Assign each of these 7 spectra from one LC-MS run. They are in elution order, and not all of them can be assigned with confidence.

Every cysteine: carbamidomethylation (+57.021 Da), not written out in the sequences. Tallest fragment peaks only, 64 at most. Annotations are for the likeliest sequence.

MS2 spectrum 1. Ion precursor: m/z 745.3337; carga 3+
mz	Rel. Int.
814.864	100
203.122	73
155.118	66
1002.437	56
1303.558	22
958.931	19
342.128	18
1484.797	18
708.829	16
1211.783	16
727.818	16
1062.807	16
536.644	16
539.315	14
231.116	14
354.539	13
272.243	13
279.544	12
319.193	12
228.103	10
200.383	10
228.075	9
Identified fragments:
1303.558 → y12
708.829 → y13^2
814.864 → y15^2
958.931 → y18^2
1002.437 → y19^2
231.116 → b2
203.122 → a2
Possible sequences:
#1 VMSSSNPDLTGSHCAADEEVK [0.90]

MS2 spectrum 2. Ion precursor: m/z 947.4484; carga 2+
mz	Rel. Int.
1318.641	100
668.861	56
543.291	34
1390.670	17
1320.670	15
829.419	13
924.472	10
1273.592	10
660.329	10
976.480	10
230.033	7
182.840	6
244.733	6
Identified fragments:
543.291 → y5
829.419 → y8
976.480 → y9
1318.641 → y13
Possible sequences:
#1 LSGSCAPSTGFASQPSSPR [0.60]

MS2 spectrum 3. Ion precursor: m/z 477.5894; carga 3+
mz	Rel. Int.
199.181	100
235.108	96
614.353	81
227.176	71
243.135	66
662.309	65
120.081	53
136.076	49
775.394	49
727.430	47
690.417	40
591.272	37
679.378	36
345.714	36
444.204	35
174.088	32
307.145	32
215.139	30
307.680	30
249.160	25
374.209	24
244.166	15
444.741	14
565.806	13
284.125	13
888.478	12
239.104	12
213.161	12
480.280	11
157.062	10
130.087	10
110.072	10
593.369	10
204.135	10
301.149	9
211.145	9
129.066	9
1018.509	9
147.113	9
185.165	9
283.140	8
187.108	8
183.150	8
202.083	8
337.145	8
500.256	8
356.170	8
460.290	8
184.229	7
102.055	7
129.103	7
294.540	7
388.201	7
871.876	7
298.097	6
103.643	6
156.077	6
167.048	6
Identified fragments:
147.113 → y1
307.145 → y2
444.204 → y3
591.272 → y4
662.309 → y5
775.394 → y6
388.201 → y6^2
888.478 → y7
444.741 → y7^2
565.806 → y9^2
202.083 → b2
301.149 → b3
129.103 → y1-H2O
130.087 → y1-NH3
500.256 → y8-H2O^2
283.140 → b3-H2O
284.125 → b3-NH3
174.088 → a2
356.170 → int AFH
102.055 → imm. E
110.072 → imm. H
120.081 → imm. F
Possible sequences:
#1 NSVLEIIAFHCK [0.99]

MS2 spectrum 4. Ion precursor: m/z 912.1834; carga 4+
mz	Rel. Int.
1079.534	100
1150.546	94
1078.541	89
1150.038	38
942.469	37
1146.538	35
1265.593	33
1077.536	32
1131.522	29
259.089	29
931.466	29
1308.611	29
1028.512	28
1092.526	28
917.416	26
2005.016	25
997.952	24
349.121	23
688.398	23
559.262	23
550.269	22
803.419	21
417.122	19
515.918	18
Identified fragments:
688.398 → y6
803.419 → y7
942.469 → y16^2
1092.526 → y19^2
1150.038 → y20^2
1308.611 → y23^2
917.416 → b9
1150.546 → y20^2 isotope
Possible sequences:
#1 SPVSGSECLLSMVDEGNPHHYFVATQDQNLSVK [0.90]

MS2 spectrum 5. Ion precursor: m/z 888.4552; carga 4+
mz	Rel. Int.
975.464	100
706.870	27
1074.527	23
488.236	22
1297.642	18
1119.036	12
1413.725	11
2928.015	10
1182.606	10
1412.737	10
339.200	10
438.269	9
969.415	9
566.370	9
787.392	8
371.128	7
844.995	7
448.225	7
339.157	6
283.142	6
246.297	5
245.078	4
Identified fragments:
975.464 → y8
488.236 → y8^2
1074.527 → y9
1412.737 → y12
706.870 → y12^2
448.225 → b5
1182.606 → b22^2
1297.642 → y11-H2O
283.142 → b4-H2O
245.078 → int ED
438.269 → int VPQL
Possible sequences:
#1 AASAFFTYVSLNQEGKPMPVPQLVPETEDEKK [0.60]

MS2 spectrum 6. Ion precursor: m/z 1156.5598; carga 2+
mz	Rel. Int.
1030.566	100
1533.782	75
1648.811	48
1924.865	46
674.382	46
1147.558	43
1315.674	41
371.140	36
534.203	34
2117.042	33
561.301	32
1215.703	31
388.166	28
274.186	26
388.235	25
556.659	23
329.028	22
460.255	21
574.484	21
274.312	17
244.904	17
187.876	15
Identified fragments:
274.186 → y2
460.255 → y4
561.301 → y5
674.382 → y6
1315.674 → y12
1533.782 → y14
1648.811 → y15
388.166 → b3
371.140 → b3-NH3
534.203 → b4-NH3
1147.558 → precursor-H2O^2
Possible sequences:
#1 QMQYLDSMNGEDLLLTGEVR [0.90]

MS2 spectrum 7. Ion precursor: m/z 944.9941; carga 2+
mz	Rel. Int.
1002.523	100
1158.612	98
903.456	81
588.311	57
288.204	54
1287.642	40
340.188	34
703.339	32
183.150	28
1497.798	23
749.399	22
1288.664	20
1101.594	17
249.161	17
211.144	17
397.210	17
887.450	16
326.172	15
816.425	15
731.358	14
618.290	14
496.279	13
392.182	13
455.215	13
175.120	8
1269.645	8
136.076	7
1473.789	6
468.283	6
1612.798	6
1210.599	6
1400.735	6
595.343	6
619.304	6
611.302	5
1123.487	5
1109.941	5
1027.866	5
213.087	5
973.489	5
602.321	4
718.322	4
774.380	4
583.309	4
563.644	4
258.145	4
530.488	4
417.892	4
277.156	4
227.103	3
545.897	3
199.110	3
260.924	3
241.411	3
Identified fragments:
175.120 → y1
288.204 → y2
588.311 → y5
703.339 → y6
816.425 → y7
903.456 → y8
1002.523 → y9
1101.594 → y10
1158.612 → y11
1287.642 → y12
1400.735 → y13
1497.798 → y14
749.399 → y14^2
277.156 → b2
392.182 → b3
602.321 → b5
731.358 → b6
887.450 → b8
1269.645 → y12-H2O
249.161 → a2
183.150 → int PL-CO
211.144 → int PL
213.087 → int DP
326.172 → int DPL
340.188 → int PLE
397.210 → int PLEG
455.215 → int DPLE
496.279 → int PLEGV
595.343 → int PLEGVV
136.076 → imm. Y
Possible sequences:
#1 LYDPLEGVVSIDGQDIR [0.99]

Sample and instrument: Species sampled: Mus musculus. Sample details: strain: EL4; tumor type: T cell lymphoma; extract: membrane-enriched fraction. Proteolysis: trypsin. MS instrument: Q Exactive | fragmentation: HCD.